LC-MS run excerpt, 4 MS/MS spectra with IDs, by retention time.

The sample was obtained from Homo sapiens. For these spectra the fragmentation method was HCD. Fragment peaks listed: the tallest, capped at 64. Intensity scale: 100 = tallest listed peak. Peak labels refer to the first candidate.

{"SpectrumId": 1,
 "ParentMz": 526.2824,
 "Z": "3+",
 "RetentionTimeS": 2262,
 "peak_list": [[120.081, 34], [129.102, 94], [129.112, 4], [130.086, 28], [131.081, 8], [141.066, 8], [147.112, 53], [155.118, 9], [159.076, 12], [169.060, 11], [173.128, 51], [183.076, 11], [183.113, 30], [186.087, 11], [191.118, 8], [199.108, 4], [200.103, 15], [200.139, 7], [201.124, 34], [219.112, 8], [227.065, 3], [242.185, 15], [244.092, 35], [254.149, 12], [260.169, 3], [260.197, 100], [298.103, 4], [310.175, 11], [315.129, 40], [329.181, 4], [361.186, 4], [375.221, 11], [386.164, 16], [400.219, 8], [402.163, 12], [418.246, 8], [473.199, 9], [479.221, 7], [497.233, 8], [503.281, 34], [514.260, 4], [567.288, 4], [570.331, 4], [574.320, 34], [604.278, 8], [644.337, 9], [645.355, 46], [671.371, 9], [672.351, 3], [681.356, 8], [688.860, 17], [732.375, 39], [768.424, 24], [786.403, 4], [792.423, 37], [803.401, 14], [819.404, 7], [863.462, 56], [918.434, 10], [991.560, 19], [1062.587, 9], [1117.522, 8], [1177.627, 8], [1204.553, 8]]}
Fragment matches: {"260.197": "y2", "129.102": "y1-H2O", "863.462": "y9", "147.112": "y1", "645.355": "y7", "315.129": "AGAD internal", "792.423": "y8", "244.092": "GAD internal", "503.281": "y5", "120.081": "immonium F", "574.320": "y6", "130.086": "y1-NH3", "991.560": "y10", "200.103": "AAG internal", "242.185": "y2-H2O", "375.221": "y3", "418.246": "KAFA internal", "329.181": "LTGG internal", "361.186": "AFAA internal"}
Candidate: [Carbamyl]-VLTGGDKAFAAGADIK
Probability: 0.99
Molecular formula: C69H113N19O23 | Intensity explained: 57% | Bonds covered: 9 of 15

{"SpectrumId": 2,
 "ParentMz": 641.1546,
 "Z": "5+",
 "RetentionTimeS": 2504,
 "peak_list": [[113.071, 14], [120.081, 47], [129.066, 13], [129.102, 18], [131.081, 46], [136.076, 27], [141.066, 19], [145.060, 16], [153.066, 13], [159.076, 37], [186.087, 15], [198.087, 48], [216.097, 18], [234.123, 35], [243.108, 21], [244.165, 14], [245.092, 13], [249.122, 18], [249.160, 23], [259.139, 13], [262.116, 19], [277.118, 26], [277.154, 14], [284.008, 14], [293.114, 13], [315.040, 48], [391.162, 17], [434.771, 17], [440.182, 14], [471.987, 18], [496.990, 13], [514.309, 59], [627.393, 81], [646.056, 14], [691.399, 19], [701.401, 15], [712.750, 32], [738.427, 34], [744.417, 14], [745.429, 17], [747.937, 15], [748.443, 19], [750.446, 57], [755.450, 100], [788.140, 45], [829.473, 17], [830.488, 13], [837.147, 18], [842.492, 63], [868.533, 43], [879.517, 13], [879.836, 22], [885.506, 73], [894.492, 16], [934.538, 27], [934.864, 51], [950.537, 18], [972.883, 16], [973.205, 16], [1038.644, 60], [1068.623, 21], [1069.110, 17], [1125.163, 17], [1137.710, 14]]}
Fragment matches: {"755.450": "y6", "627.393": "y5", "885.506": "y23+++", "842.492": "y22+++", "1038.644": "y9", "514.309": "y4", "750.446": "y20+++", "198.087": "b3-H2O", "120.081": "immonium F", "131.081": "a2", "788.140": "y21+++", "868.533": "y7", "159.076": "b2", "234.123": "NF-CO internal", "738.427": "y6-NH3", "712.750": "y19+++", "136.076": "immonium Y", "934.538": "y24+++", "277.118": "FE internal", "249.160": "YI-CO internal", "243.108": "GAN internal", "1068.623": "y19++", "141.066": "b2-H2O", "262.116": "NF internal", "249.122": "FE-CO internal", "216.097": "b3", "129.102": "y1-H2O", "391.162": "NFE internal", "434.771": "y7++", "1125.163": "y20++", "145.060": "SG internal", "186.087": "AN internal", "440.182": "FEY internal", "244.165": "y2", "646.056": "y17+++", "1137.710": "y10", "277.154": "YI internal", "293.114": "EY internal", "129.066": "GA internal"}
Candidate: ASGANFEYIIAEKRGKNNTVGLIQLNRPK
Probability: 0.99
Molecular formula: C141H233N43O42 | Intensity explained: 73% | Bonds covered: 16 of 28

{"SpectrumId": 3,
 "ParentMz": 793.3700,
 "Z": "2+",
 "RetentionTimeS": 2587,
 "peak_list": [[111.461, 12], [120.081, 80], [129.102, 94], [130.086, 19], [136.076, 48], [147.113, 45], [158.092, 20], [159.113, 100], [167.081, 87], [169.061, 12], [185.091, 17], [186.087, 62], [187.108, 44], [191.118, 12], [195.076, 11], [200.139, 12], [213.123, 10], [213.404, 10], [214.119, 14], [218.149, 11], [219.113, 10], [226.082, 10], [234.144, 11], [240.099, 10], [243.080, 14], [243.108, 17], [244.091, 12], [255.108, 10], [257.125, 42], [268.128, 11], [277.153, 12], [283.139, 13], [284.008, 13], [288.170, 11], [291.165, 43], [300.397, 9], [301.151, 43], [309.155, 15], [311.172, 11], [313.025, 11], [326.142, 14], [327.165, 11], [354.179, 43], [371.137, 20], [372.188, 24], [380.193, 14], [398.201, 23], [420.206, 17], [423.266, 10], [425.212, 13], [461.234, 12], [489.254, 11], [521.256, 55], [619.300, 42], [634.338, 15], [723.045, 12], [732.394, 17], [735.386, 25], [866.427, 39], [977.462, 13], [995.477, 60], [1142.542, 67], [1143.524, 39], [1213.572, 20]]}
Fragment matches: {"159.113": "a2", "129.102": "y1-H2O", "120.081": "immonium F", "1142.542": "y10", "186.087": "NA internal", "995.477": "y9", "521.256": "y5", "147.113": "y1", "187.108": "b2", "301.151": "b3", "354.179": "b4-H2O", "291.165": "y3", "257.125": "NAA internal", "866.427": "y8", "735.386": "y7", "372.188": "b4", "1213.572": "y11", "158.092": "NA-CO internal", "130.086": "y1-NH3", "420.206": "y4", "634.338": "y6", "214.119": "VN internal", "977.462": "y9-H2O", "425.212": "b5-H2O", "283.139": "b3-H2O", "191.118": "AF-CO internal", "234.144": "y2", "219.113": "AF internal"}
Candidate: SVNAAFEMTLTEGSK via the M+1 peak
Probability: 0.90
Molecular formula: C67H109N17O25S | Intensity explained: 63% | Bonds covered: 13 of 14

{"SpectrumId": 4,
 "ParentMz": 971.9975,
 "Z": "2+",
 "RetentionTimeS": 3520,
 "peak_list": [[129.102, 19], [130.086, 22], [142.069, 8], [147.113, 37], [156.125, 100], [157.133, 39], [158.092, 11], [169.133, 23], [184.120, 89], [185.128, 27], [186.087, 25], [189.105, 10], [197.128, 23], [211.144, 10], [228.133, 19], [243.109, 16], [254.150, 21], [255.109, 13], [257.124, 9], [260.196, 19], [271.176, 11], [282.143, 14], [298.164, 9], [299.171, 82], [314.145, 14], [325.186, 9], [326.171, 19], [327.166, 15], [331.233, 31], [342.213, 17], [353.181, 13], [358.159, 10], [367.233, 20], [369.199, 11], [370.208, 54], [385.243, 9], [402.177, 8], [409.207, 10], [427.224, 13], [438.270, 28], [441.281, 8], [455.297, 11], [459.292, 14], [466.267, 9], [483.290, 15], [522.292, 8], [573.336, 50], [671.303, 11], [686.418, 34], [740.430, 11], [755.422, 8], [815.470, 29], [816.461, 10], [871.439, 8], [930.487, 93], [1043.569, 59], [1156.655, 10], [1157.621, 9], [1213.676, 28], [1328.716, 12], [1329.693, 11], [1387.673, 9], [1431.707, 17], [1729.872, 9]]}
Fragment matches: {"930.487": "y8", "299.171": "NAL internal", "1043.569": "y9", "573.336": "y5", "147.113": "y1", "686.418": "y6", "331.233": "y3", "1213.676": "y11", "130.086": "y1-NH3", "260.196": "y2", "129.102": "a1", "314.145": "NQA internal", "459.292": "y4", "1156.655": "y10", "358.159": "IDE internal", "522.292": "y9++", "441.281": "y4-H2O"}
Candidate: [Carbamyl]-LNALC[Carbamidomethyl]DGLIDELNQALK
Probability: 0.99
Molecular formula: C82H139N23O29S | Intensity explained: 38% | Bonds covered: 10 of 16